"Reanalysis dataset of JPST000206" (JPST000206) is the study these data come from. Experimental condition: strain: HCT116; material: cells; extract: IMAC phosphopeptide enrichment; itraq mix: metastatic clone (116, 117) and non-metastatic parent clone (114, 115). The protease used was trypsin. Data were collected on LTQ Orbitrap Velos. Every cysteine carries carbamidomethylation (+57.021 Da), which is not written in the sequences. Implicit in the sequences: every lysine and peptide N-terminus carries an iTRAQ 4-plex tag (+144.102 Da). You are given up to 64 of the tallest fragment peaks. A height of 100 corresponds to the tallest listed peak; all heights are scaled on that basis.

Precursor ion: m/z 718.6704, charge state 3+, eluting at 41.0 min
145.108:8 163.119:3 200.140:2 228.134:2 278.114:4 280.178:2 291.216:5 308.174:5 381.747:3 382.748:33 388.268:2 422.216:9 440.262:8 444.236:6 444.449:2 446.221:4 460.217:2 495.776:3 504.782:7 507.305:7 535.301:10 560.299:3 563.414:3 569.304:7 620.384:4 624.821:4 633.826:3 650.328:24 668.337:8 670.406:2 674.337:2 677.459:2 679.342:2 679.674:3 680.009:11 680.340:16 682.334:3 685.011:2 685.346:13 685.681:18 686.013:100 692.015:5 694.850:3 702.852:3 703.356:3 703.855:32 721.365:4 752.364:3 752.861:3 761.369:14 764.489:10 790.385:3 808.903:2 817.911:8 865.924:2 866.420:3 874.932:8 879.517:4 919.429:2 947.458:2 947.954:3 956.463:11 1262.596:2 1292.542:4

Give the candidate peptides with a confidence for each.
YNLDAS(+79.97)EEEDSNKK [99%]

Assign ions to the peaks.
| m/z | ion |
|---|---|
| 145.108 | intact tag |
| 200.140 | internal-NL-CO |
| 228.134 | internal-NL |
| 280.178 | a1 |
| 291.216 | y1 |
| 308.174 | b1 |
| 382.748 | y4++ |
| 422.216 | b2 |
| 440.262 | y5++ |
| 495.776 | y6-H2O++ |
| 504.782 | y6++ |
| 507.305 | a3 |
| 535.301 | b3 |
| 560.299 | y7-H2O++ |
| 563.414 | y2 |
| 569.304 | y7++ |
| 624.821 | y8-H2O++ |
| 633.826 | y8++ |
| 650.328 | b4 |
| 668.337 | y9-H3PO4++ |
| 677.459 | y3 |
| 686.013 | precursor-H3PO4+++ |
| 703.356 | b5-H2O |
| 703.855 | y10-H3PO4++ |
| 721.365 | b5 |
| 761.369 | y11-H3PO4++ |
| 764.489 | y4 |
| 790.385 | b6-H3PO4 |
| 817.911 | y12-H3PO4++ |
| 874.932 | y13-H3PO4++ |
| 879.517 | y5 |
| 919.429 | b7-H3PO4 |
| 1292.542 | b10-H3PO4 |

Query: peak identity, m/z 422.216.
The peak at m/z 422.216 is the ion b2, which here means the first 2 residues (YN), charge 1+.

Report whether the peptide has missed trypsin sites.
The number of missed sites is 1: after K13.

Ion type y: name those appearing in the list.
y1, y2, y3, y4, y5, y6, y7 and y8.

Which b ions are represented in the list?
b1, b2, b3, b4 and b5.